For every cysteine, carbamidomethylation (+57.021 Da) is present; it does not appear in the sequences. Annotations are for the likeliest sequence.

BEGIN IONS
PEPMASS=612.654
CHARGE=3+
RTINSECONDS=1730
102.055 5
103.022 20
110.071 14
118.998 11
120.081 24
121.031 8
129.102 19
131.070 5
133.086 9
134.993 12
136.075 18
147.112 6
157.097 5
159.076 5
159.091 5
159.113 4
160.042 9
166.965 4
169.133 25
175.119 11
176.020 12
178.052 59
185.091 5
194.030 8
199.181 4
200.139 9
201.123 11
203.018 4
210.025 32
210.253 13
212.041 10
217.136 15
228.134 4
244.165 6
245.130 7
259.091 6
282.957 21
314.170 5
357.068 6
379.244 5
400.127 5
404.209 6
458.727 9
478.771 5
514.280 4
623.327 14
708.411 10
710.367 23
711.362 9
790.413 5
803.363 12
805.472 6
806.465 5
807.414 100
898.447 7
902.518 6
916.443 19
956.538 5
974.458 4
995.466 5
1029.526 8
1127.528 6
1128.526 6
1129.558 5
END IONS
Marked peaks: 175.119 -> y1, 623.327 -> y5, 710.367 -> y6, 807.414 -> y7, 404.209 -> y7++, 514.280 -> b4, 803.363 -> b7, 916.443 -> b8, 458.727 -> b8++, 1029.526 -> b9, 898.447 -> b8-H2O, 110.071 -> imm(H), 120.081 -> imm(F)
First choice: HKFTSSDLLPSGMFLR
Chance of being right: 0.90
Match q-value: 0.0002

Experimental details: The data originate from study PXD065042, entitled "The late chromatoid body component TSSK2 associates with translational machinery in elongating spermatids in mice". Species: Mus musculus. enzyme=trypsin. Data were collected with HCD fragmentation on Q Exactive HF.